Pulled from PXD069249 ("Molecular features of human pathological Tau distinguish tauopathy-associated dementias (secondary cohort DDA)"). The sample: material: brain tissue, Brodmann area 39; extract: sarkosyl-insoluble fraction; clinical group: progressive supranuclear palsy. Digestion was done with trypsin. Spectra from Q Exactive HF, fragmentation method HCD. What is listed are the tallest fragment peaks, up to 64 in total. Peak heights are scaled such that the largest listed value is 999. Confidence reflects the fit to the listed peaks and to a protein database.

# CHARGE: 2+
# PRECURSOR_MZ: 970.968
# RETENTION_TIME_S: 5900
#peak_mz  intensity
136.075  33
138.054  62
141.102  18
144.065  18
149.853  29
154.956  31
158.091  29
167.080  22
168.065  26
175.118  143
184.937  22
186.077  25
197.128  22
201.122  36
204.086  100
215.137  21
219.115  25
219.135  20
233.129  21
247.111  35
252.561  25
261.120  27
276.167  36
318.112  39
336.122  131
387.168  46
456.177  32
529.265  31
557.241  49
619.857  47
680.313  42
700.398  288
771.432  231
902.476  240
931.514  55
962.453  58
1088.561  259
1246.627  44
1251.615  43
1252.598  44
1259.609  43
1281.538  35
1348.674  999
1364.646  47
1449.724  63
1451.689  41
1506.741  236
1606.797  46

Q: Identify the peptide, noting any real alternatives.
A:
- STM[Oxidation]VGTPYWMAPEVVTR [almost certain]

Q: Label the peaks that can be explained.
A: immonium Y 136.075; y1-NH3+ 158.091; y1+ 175.118; internal-VT 201.122; internal-M[Oxidation]V-CO 219.115; internal-M[Oxidation]V 247.111; y2+ 276.167; b3-H2O+ 318.112; b3+ 336.122; b6-CH4SO+ 529.265; y6+ 700.398; y7+ 771.432; y8+ 902.476; precursor-NH3++ 962.453; y9+ 1088.561; y10+ 1251.615; y11+ 1348.674; y12+ 1449.724; y13+ 1506.741